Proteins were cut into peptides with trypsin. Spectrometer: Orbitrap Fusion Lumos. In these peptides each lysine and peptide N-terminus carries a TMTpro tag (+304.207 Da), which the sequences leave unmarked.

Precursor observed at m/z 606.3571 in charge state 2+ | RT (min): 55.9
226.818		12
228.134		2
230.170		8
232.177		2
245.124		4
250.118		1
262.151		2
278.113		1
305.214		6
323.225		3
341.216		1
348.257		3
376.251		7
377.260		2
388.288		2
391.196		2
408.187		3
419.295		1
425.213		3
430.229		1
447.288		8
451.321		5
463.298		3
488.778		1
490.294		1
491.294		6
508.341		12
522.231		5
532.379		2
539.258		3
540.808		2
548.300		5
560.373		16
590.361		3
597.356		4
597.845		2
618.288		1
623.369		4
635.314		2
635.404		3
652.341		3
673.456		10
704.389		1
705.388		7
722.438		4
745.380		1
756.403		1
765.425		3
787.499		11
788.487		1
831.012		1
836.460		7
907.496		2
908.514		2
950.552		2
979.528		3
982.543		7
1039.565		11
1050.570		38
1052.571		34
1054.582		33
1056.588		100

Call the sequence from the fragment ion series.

The precursor appears at m/z 606.3571 with charge 2+; its neutral mass is 1210.700 Da.

Beginning at water plus a proton (19.018), read the y ions from the C-terminus:
y2 262.151: +243.133 = a gap that could be R + S
y3 425.213: +163.062 = Y
y4 539.258: +114.045 = N
y5 652.341: +113.083 = L/I
y6 765.425: +113.084 = L/I
y7 836.460: +71.035 = A
MH+ exceeds the last y ion by 375.25, corresponding to A with the terminal +304.21

Reading from the N-terminal end, the b series starts at a proton (1.007):
b1 376.251: +375.244 = A with the terminal +304.21
b2 447.288: +71.037 = A
b3 560.373: +113.085 = L/I
b4 673.456: +113.083 = L/I
b5 787.499: +114.043 = N
MH+ less water exceeds the last b ion by 406.20, corresponding to an open gap

The steps fix AALLNY{243.133}, where a mass stands for residues that they leave open. L stands for leucine or isoleucine, which have the same mass.

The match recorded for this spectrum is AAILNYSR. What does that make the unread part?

243.133 Da is SR, whose residues add up to 243.133.
Whole peptide: calculated 1210.699 Da, measured 1210.700.

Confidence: 0.99
Annotated peaks: 560.37: b3 | 787.50: b5 | 673.46: b4 | 447.29: b2 | 836.46: y7 | 376.25: b1 | 305.21: tag ion | 522.23: y4-NH3 | 245.12: y2-NH3 | 597.36: p-H2O++ | 425.21: y3 | 652.34: y5 | 408.19: y3-NH3 | 539.26: y4 | 765.43: y6 | 348.26: a1 | 597.85: p-NH3++ | 391.20: internal-LNY | 635.31: y5-NH3 | 532.38: a3 | 262.15: y2 | 341.22: internal-ILN | 419.30: a2